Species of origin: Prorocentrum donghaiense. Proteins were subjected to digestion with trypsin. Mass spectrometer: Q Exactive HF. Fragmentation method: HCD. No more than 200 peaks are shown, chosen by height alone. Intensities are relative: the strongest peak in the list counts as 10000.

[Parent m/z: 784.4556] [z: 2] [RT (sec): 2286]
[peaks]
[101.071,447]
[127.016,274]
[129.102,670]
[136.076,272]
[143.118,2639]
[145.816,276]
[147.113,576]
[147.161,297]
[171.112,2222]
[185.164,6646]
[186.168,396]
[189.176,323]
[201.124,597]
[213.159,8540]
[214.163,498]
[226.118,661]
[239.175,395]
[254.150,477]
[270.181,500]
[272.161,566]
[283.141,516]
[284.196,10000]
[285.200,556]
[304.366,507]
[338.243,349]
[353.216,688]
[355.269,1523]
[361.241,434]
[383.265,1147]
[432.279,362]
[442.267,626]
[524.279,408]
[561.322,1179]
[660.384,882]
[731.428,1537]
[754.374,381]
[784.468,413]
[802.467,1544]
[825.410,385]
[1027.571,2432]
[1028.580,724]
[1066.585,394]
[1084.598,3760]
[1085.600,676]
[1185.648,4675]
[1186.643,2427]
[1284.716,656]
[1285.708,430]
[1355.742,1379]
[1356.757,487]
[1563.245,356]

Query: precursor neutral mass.
First m/z − 1.00728, then × 2: 1566.897 Da.

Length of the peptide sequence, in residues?
The peptide has 16 residues.

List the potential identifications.
IVAVTGPQAAVEATLK (prob. 99%)

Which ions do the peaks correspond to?
101.071 (imm Q), 129.102 (y1-H2O), 143.118 (VA-CO internal), 147.113 (y1), 171.112 (VA internal), 185.164 (a2), 186.168 (a2 13C), 201.124 (VT internal), 213.159 (b2), 214.163 (b2 13C), 226.118 (PQ internal), 254.150 (AVT-H2O internal), 270.181 (VAV internal), 272.161 (AVT internal), 283.141 (GPQ internal), 284.196 (b3), 285.200 (b3 13C), 355.269 (a4), 361.241 (y3), 383.265 (b4), 432.279 (y4), 561.322 (y5), 660.384 (y6), 731.428 (y7), 802.467 (y8), 1027.571 (y10), 1028.580 (y10 13C), 1066.585 (y11-H2O), 1084.598 (y11), 1085.600 (y11 13C), 1185.648 (y12), 1186.643 (y12 13C), 1284.716 (y13), 1285.708 (y13 13C), 1355.742 (y14), 1356.757 (y14 13C)

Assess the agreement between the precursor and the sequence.
The error is -0.9 ppm, given a calculated m/z of 784.4563.

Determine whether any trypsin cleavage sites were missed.
No, none.

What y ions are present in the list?
y1, y3, y4, y5, y6, y7, y8, y10, y11, y12, y13 and y14.

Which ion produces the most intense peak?
The peak at m/z 284.196 is the ion b3, which here means the first 3 residues (IVA), charge 1+.